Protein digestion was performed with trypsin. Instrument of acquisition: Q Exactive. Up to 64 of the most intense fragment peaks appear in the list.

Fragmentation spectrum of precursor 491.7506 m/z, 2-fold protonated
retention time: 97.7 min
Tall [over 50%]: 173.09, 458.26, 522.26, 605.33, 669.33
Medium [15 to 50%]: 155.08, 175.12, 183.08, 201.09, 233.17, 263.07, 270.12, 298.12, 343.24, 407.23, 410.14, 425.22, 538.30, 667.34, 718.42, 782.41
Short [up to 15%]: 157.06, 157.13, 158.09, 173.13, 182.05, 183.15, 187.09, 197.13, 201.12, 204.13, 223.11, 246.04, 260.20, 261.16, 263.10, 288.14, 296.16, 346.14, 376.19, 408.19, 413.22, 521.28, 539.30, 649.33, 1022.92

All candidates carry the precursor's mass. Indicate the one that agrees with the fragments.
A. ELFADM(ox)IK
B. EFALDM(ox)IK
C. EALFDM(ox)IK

C (EALFDM(ox)IK). Matched b and y fragment ions: 3 for A, 3 for B and 6 for C.

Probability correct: 99%
Peak annotations: y2 = 260.20, y3 = 407.23, y4 = 522.26, y5 = 669.33, y6 = 782.41, b2 = 201.09, y3-CH4SO = 343.24, y4-CH4SO = 458.26, y5-CH4SO = 605.33, b2-H2O = 183.08, b3-H2O = 296.16, a2 = 173.09, internal LFD = 376.19, internal FDM(ox) = 410.14